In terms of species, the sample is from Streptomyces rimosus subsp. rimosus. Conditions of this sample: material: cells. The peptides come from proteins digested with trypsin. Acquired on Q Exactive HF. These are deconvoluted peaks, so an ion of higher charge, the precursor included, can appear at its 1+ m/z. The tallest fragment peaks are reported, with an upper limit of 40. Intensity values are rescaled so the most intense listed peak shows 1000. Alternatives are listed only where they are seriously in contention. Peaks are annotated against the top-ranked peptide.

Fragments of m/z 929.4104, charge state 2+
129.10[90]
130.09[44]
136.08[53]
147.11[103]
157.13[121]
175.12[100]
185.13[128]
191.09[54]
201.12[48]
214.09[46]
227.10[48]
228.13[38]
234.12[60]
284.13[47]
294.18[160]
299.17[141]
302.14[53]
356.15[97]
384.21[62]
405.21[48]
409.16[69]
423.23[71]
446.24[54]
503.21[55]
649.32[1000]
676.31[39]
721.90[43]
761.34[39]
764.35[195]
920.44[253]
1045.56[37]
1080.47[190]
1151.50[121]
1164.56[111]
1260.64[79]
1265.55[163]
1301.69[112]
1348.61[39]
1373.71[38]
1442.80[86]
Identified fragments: 129.10 -> y1-H2O, 130.09 -> y1-NH3, 147.11 -> y1, 157.13 -> a2, 185.13 -> b2, 227.10 -> internal PE, 228.13 -> internal LN, 294.18 -> y2, 299.17 -> b3, 356.15 -> internal PEE, 405.21 -> y3-H2O, 409.16 -> internal NFM(+15.99), 423.23 -> y3, 446.24 -> b4, 503.21 -> internal PEEF, 649.32 -> y5, 761.34 -> b7-NH3, 764.35 -> y6, 920.44 -> y8, 1080.47 -> y9, 1151.50 -> y10, 1265.55 -> y11
Assignment: ALNFM(+15.99)NAC(+57.02)GVDPEEFK [99%]
Mods: oxidation on M5 and carbamidomethylation on C8
Molecular formula: C80H120N20O27S2
Error: -0.6 ppm
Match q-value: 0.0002
Precursor neutral mass: 1856.806 Da
Stretches of unproven order: A1-L2, G9-V10, P12-E13